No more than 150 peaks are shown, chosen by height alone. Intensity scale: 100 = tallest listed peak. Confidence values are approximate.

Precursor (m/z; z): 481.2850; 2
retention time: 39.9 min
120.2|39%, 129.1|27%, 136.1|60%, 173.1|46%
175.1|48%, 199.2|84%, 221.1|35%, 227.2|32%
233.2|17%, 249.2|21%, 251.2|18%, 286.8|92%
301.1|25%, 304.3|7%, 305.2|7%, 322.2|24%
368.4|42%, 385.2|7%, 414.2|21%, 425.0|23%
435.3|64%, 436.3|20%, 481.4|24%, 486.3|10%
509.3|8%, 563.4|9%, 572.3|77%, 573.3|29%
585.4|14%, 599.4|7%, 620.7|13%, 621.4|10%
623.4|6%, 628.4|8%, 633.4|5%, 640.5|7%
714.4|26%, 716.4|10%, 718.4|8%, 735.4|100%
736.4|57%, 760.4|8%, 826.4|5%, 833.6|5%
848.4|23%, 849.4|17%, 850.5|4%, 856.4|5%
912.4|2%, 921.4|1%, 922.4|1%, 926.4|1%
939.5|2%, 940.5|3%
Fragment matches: [(120.2, "immonium F"), (136.1, "immonium Y"), (175.1, "y1"), (199.2, "a2"), (227.2, "b2"), (286.8, "y4^2"), (304.3, "y2-H2O"), (305.2, "y2-NH3"), (322.2, "y2"), (368.4, "y5^2"), (425.0, "y6^2"), (435.3, "y3"), (436.3, "y3 isotope"), (509.3, "b4-H2O"), (572.3, "y4"), (573.3, "y4 isotope"), (623.4, "b5-NH3"), (640.5, "b5"), (718.4, "y5-NH3"), (735.4, "y5"), (736.4, "y5 isotope"), (848.4, "y6")]
Sequence: LLYHLFR
Conf.: firm, 99%
Other contenders: none close
Formula: C48H72N12O9
Theoretical neutral mass: 960.5545 Da
Precursor mass error: +1.0 ppm
Intensity explained: 68%
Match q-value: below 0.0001
Measured neutral mass: 960.555 Da
Residues whose order the peaks leave open: none

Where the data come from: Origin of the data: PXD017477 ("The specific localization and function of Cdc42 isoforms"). The biological material was derived from Homo sapiens. Conditions of this sample: strain: HEK; material: cell lysate; extract: GFP-Trap immunoprecipitation, on-bead trypsin/LysC digest; time: 2 days after transfection. Protease used: trypsin. The mass spectrometer used was Orbitrap Fusion, with HCD as the fragmentation method. MS2 resolution: low (0.5 m/z tolerance).